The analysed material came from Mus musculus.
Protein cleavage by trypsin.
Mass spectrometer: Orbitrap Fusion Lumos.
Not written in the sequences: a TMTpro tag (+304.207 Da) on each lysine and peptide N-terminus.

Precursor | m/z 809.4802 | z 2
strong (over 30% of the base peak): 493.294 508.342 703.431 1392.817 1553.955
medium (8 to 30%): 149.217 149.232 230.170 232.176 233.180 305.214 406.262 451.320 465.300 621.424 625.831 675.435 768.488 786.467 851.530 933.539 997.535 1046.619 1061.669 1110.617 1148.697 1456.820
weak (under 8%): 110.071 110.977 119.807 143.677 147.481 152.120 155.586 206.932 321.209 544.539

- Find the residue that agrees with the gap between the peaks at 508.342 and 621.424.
  A difference of 113.082 is observed; it matches leucine or isoleucine (L/I), residue mass 113.084.

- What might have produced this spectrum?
  TSPLM(+15.99)FIGK
Estimated confidence: high

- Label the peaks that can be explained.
  m/z 451.320: y1
m/z 508.342: y2
m/z 621.424: y3
m/z 768.488: y4
m/z 406.262: b1
m/z 493.294: b2
m/z 703.431: b4
m/z 997.535: b6
m/z 1110.617: b7
m/z 851.530: y5-CH4SO
m/z 1061.669: y7-CH4SO
m/z 1148.697: y8-CH4SO
m/z 786.467: b5-CH4SO
m/z 933.539: b6-CH4SO
m/z 1046.619: b7-CH4SO
m/z 465.300: a2
m/z 675.435: a4
m/z 305.214: whole tag